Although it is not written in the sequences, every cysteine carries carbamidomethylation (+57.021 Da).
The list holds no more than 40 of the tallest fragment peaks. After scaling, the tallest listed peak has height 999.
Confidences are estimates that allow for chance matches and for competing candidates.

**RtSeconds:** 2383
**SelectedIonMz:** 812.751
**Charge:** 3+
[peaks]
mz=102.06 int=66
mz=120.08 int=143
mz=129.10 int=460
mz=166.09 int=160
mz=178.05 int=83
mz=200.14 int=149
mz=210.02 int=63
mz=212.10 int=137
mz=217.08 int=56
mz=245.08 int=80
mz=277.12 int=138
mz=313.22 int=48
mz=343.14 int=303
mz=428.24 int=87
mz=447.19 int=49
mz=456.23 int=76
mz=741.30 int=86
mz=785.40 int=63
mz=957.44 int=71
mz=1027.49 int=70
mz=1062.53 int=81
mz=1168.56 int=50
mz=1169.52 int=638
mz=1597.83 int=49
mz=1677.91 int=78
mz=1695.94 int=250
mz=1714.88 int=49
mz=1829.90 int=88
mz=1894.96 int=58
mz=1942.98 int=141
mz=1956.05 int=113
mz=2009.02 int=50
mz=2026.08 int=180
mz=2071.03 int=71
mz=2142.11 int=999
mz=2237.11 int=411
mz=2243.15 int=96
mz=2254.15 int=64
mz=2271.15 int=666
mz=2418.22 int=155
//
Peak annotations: Imm-E 102.06, Imm-F 120.08, y1 166.09, b2 200.14, internal-DE-CO 217.08, internal-DE 245.08, y2-H2O 277.12, b3 313.22, internal-PYAD 447.19, y6 741.30, y10 1168.56, b15-H2O 1677.91, b15 1695.94, b17 1956.05, b19 2142.11, y19 2237.11, b20-NH3 2254.15, b20 2271.15
Peptide call: AKIDQNVEELKGRLTPYADEF
Certainty: fairly confident
Elemental formula: C108H170N28O36
Calculated monoisotopic mass: 2435.2333 Da
Matched intensity: 54%
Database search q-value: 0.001
From protein: Apolipoprotein A-IV (APOA4, P06727)
Position in protein: 188-208
Organism: Homo sapiens
Neutral mass: 2435.231 Da
Order not fixed by the main ion series: A1-K2, D4-K11, G12-T15, P16-Y17, A18-D19

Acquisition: Species of origin: Homo sapiens. Recorded for this sample: material: serum. The experiment did not involve protease digestion of the sample. Spectrometer: Q Exactive.